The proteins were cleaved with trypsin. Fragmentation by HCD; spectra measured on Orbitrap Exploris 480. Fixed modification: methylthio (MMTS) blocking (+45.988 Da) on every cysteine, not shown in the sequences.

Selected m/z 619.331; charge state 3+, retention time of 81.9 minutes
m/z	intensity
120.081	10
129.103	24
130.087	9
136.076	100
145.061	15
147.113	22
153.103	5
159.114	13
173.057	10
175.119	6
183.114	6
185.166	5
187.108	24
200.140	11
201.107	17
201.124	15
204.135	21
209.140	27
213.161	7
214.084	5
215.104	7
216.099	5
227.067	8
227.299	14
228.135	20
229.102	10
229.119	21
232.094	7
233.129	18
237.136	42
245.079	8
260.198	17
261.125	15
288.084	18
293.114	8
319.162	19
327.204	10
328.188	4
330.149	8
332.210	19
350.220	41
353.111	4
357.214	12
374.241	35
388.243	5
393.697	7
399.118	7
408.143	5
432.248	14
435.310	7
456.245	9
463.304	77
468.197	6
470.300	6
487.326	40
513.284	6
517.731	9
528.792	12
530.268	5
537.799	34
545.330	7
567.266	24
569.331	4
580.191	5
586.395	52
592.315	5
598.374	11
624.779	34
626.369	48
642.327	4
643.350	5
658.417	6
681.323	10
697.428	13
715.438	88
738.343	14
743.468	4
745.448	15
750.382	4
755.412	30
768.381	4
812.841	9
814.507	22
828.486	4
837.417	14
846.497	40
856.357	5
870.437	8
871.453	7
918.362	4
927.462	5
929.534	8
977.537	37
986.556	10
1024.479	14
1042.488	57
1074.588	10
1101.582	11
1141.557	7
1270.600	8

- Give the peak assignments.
  147.113 y1, 260.198 y2, 374.241 y3, 487.326 y4, 586.395 y5, 715.438 y6, 814.507 y7, 929.534 y8, 986.556 y9, 1101.582 y10, 237.136 b2, 350.220 b3, 463.304 b4, 626.369 b5, 755.412 b6, 870.437 b7, 927.462 b8, 1042.488 b9, 1141.557 b10, 1270.600 b11, 129.103 y1-H2O, 130.087 y1-NH3, 357.214 y3-NH3, 470.300 y4-NH3, 697.428 y6-H2O, 332.210 b3-H2O, 1024.479 b9-H2O, 209.140 a2, 435.310 a4, 598.374 a5, 145.061 int(DG-CO), 173.057 int(DG), 185.166 int(VI-CO), 187.108 int(DV-CO), 200.140 int(LN-CO), 201.124 int(VE-CO), 213.161 int(VI), 215.104 int(DV), 227.067 int(ED-H2O), 228.135 int(LN), 229.119 int(VE), 245.079 int(ED), 288.084 int(DGD), 293.114 int(YE), 327.204 int(VLN), 328.188 int(VEV), 408.143 int(YED), 456.245 int(EVLN), 136.076 imm Y

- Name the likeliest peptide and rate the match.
  HVILYEDGDVEVLNLK (99%)

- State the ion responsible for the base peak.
  Ion imm Y is the peak at m/z 136.076: the immonium ion of tyrosine.